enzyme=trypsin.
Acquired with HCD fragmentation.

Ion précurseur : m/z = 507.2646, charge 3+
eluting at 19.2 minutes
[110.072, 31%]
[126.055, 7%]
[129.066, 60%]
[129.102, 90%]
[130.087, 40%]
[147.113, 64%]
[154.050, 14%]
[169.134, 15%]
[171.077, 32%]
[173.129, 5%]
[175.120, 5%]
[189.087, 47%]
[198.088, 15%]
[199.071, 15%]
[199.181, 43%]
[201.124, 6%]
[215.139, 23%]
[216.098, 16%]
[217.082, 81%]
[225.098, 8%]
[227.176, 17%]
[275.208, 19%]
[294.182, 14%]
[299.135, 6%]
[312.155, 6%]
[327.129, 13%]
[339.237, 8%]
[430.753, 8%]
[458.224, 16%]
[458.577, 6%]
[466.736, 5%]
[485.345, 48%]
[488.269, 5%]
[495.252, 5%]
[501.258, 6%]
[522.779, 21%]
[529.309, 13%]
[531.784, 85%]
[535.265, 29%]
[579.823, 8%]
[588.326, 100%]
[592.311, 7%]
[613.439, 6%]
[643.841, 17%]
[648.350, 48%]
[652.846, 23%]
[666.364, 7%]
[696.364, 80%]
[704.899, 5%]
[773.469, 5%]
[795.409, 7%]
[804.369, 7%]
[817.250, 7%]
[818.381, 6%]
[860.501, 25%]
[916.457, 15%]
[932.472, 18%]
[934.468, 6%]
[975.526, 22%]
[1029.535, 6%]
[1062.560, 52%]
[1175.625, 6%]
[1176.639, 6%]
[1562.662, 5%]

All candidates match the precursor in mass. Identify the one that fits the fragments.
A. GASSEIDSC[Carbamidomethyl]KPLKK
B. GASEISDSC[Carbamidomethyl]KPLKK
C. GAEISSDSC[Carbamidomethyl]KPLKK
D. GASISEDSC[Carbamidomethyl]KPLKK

GASEISDSC[Carbamidomethyl]KPLKK, labeled B. How many b and y ions match? 13 for A, 17 for B, 14 for C and 13 for D.

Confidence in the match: firm
Fragment matches: b2 (129.066); y1-H2O (129.102); y1-NH3 (130.087); y1 (147.113); int IS-CO (173.129); int SE-CO (189.087); b3-H2O (198.088); int SE-H2O (199.071); int IS (201.124); b3 (216.098); int SE (217.082); y2 (275.208); b4-H2O (327.129); int KPL (339.237); y7++ (430.753); b5 (458.224); y4 (485.345); y8++ (488.269); precursor-H2O+++ (501.258); y9-H2O++ (522.779); y9++ (531.784); y10++ (588.326); y5 (613.439); y11-H2O++ (643.841); y11++ (652.846); y12++ (696.364); y6 (773.469); y7 (860.501); y8 (975.526); y9 (1062.560)
Likely also present: LILLHHEHPERK, 3+, precursor 507.96. Ions: b2 (227.176); y4 (529.309); y5 (666.364); y6 (795.409); y7 (932.472)